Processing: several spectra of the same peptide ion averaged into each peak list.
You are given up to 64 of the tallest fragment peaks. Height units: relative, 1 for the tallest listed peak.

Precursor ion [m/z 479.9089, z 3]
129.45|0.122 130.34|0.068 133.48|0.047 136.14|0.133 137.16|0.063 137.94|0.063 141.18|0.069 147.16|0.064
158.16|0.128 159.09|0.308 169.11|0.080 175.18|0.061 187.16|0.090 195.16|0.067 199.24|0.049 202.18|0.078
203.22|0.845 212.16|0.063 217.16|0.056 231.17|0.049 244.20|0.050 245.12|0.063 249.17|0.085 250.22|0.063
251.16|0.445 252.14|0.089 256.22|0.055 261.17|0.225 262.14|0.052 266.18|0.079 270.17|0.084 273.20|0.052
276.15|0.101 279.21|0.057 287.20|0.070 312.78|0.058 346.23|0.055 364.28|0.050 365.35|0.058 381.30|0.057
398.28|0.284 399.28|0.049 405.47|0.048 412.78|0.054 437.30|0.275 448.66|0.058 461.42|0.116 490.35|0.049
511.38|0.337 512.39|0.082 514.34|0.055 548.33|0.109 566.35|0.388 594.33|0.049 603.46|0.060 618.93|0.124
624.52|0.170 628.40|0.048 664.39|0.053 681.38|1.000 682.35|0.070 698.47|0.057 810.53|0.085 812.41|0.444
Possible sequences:
* NPASEEWILHNK - 99%
Modified residues: none | Chemical formula: C64H96N18O20 | Order taken from the database: N1-P2, A3-E6
What each peak is: y4 at 511.38 | Imm-W at 159.09 | y3 at 398.28 | y2 at 261.17 | y5 at 624.52 | y7-H2O^2 at 461.42 | y6 at 810.53 | y4 M+1 at 512.39 | b3-NH3 at 266.18 | b2-NH3 at 195.16 | y1 at 147.16 | b2 at 212.16 | y5^2 at 312.78 | y4^2 at 256.22 | y2-NH3 at 244.20 | y3 M+1 at 399.28 | b6 at 628.40

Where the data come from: The material is from Zea mays. Frag. method: HCD. Fragment tolerance: 0.5 m/z.